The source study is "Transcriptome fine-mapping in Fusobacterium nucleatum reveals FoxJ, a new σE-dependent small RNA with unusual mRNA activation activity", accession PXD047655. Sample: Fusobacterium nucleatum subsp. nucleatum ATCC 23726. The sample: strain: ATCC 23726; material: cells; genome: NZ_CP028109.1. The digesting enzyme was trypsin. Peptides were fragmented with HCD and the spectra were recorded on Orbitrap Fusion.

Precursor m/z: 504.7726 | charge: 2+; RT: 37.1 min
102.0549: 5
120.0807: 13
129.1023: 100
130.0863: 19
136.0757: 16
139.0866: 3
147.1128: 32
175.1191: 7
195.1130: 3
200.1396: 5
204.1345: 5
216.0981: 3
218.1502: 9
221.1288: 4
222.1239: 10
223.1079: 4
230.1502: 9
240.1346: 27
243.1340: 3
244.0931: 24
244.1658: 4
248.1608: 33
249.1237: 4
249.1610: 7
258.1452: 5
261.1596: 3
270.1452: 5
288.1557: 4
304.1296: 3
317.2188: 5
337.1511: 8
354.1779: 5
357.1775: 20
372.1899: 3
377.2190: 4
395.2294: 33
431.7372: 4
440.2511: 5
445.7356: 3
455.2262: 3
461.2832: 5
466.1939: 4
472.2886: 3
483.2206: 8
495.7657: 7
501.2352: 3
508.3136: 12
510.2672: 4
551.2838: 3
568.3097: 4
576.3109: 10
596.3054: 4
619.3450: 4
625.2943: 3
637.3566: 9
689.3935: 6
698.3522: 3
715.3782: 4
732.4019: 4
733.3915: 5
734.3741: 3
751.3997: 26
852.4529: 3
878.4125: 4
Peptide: EKNEIFTK
Reliability: 99%
Close rivals: none close
Chemical formula: C45H73N11O15
Calculated monoisotopic mass: 1007.5288 Da
Precursor mass error: +1.9 ppm
Matched intensity: 73%
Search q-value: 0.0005
Protein: Adenylosuccinate synthetase (purA, O68581)
Position in protein: 165-172
Protein's organism: Fusobacterium nucleatum
Observed mass: 1007.531 Da
Annotated peaks:
a1: 102.0549
imm. F: 120.0807
y1-H2O: 129.1023
y1-NH3: 130.0863
y1: 147.1128
internal NE-CO: 216.0981
internal FT-CO: 221.1288
a2: 230.1502
b2-H2O: 240.1346
internal EI: 243.1340
internal NE: 244.0931
y2: 248.1608
internal FT: 249.1237
b2: 258.1452
internal IF: 261.1596
b3-H2O: 354.1779
internal NEI: 357.1775
b3: 372.1899
y3-H2O: 377.2190
y3: 395.2294
y7-NH3++: 431.7372
y7++: 440.2511
b4-H2O: 483.2206
precursor-H2O++: 495.7657
b4: 501.2352
y4: 508.3136
b5-H2O: 596.3054
y5-H2O: 619.3450
y5: 637.3566
y6-H2O: 733.3915
y6-NH3: 734.3741
y6: 751.3997